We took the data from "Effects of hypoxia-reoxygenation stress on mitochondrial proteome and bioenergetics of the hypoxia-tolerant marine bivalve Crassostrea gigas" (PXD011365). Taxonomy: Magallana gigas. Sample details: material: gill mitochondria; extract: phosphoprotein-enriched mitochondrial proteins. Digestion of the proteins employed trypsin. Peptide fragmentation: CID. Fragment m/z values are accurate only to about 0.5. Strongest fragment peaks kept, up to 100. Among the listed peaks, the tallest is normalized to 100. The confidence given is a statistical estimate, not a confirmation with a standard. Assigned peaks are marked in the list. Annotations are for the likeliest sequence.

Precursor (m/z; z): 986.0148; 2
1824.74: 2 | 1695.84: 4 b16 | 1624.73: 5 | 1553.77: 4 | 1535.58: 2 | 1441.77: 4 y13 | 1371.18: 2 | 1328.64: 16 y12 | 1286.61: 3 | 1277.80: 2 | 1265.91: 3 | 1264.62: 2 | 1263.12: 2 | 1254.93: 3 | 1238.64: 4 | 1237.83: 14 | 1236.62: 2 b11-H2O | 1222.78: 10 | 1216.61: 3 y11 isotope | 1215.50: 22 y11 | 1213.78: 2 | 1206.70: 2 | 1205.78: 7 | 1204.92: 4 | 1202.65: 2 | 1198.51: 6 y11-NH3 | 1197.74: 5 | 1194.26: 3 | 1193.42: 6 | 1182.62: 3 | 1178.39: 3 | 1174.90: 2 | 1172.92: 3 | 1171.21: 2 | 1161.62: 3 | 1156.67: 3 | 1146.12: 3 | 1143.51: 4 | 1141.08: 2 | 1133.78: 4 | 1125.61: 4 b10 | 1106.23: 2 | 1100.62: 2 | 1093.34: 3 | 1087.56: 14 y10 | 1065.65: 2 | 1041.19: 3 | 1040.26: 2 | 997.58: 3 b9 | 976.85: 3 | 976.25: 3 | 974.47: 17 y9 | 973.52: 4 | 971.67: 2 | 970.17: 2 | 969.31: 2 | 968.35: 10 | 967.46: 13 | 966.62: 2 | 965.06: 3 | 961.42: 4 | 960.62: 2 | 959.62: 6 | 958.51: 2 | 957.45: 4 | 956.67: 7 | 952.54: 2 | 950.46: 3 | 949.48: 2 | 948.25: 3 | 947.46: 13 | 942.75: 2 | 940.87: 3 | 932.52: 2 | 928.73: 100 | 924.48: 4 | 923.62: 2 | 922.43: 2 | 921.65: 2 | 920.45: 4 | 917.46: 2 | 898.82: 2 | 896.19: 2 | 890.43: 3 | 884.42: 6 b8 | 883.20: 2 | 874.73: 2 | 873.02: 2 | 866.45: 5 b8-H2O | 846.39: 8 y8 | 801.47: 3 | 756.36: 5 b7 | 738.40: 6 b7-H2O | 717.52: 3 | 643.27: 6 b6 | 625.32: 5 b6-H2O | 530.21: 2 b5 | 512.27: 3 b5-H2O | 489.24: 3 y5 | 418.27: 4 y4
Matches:
1. TLDAEILQLQEDLAAAEK, probability 0.99
Mods: none
Molecular formula: C85H143N21O32
Monoisotopic mass: 1970.0208 Da
Mass error: -2.9 ppm
Cleavages seen: 9 of 17
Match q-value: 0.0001